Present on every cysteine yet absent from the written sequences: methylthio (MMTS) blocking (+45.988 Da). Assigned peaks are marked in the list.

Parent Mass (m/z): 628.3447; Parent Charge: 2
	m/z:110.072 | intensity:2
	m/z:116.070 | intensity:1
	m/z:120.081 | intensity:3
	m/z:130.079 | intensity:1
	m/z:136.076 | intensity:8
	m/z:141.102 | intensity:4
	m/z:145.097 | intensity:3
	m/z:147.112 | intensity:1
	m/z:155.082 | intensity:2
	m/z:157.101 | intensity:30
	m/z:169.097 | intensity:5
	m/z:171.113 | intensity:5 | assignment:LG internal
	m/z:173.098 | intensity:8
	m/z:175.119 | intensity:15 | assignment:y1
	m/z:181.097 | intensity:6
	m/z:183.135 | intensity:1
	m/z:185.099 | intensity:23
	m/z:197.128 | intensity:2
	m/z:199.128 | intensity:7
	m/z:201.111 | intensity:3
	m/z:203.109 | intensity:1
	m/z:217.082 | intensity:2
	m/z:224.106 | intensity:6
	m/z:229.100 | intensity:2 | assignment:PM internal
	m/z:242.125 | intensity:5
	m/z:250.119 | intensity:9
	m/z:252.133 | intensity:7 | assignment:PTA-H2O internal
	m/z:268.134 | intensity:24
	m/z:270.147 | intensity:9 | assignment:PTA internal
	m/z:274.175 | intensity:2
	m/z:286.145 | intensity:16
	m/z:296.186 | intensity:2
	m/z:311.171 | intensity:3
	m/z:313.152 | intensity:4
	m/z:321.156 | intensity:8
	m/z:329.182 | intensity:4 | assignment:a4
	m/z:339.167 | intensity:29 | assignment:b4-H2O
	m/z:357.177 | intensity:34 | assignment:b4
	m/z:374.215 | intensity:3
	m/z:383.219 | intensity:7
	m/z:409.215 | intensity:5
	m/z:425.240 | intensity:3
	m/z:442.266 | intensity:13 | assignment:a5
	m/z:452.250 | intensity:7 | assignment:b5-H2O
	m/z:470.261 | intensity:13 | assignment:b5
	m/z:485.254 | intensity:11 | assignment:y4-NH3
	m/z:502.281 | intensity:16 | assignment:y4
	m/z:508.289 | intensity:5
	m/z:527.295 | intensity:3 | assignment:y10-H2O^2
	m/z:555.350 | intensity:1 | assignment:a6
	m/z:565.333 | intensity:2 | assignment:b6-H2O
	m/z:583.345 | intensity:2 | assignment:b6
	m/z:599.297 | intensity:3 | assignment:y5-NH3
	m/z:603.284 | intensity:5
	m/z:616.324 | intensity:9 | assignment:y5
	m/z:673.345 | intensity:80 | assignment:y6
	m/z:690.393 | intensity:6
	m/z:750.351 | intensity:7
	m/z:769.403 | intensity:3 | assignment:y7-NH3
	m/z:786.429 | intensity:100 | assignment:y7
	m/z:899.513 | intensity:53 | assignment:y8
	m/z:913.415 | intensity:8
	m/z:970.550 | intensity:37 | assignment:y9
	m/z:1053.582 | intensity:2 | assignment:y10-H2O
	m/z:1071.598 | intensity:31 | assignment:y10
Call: SPTAILGNPMVR (confidence 99%)
Mods: none | Molecular formula: C54H94N16O16S | Theoretical neutral mass: 1254.6754 Da | Explained intensity: 67% | Cleavages seen: 8 of 11 | Observed mass: 1254.675 Da | Peptide ends: one end was not made by the enzyme

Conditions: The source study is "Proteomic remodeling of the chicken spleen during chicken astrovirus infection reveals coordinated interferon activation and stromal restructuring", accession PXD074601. organism=Gallus gallus. Conditions of this sample: strain: specific-pathogen-free White Leghorn; material: spleen; time: 4 days post-infection. Digested with trypsin. The mass spectrometer used for acquisition was Q Exactive.